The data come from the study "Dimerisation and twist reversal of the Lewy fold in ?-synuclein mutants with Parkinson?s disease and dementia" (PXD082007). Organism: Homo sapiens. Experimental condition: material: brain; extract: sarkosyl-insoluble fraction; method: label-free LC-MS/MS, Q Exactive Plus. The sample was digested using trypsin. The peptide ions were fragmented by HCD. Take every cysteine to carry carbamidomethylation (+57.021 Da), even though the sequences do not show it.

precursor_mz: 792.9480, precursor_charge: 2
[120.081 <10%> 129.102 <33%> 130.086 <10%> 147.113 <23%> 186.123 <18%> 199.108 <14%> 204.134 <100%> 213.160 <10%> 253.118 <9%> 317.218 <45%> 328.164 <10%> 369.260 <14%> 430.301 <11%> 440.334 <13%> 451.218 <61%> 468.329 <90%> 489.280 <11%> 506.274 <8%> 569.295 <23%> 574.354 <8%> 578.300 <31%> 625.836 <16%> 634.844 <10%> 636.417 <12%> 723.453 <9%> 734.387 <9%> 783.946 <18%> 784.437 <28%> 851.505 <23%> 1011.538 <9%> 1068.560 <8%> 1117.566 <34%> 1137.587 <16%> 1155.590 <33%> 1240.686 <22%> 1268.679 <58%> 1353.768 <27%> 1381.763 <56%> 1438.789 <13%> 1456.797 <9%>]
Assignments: 204.134 y2, 468.329 b4, 1268.679 b12, 1381.763 b13, 317.218 y3, 1117.566 y11, 129.102 y1-H2O, 1155.590 b11, 578.300 b11^2+, 784.437 prec-NH3^2+, 1353.768 a13, 851.505 b8, 569.295 b11-H2O^2+, 147.113 y1, 1240.686 a12, 783.946 prec-H2O^2+, 186.123 y2-H2O, 1137.587 b11-H2O, 625.836 b12-H2O^2+, 369.260 b3, 1438.789 b14, 440.334 a4, 636.417 b6, 430.301 y4, 634.844 b12^2+, 130.086 y1-NH3, 213.160 internal LV, 734.387 y7, 723.453 b7, 1011.538 b9, 574.354 y6, 506.274 b9^2+, 1068.560 b10
Plausible peptides:
1. RLVVPASQCGSLIGK [99%]
PTMs: only the fixed ones | Formula: C68H121N21O20S | Calculated mass: 1583.8817 Da | Intensity explained: 87% | Bond coverage: 11 of 14 | Measured neutral mass: 1583.881 Da | Specificity: one end was not made by the enzyme | Order not fixed by the main ion series: R1-V3, P5-A6